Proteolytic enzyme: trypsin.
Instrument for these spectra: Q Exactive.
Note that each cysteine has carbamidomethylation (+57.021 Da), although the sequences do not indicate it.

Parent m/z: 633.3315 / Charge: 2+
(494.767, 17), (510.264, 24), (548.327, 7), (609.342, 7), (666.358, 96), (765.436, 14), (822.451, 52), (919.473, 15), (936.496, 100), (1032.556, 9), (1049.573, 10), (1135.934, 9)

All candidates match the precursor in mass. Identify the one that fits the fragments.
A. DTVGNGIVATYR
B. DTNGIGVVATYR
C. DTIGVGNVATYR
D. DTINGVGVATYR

D fits best.

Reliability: 0.99
Peaks accounted for:
y4: 510.264
y5: 609.342
y6: 666.358
y7: 765.436
y8: 822.451
y9-NH3: 919.473
y9: 936.496
y10-NH3: 1032.556
y10: 1049.573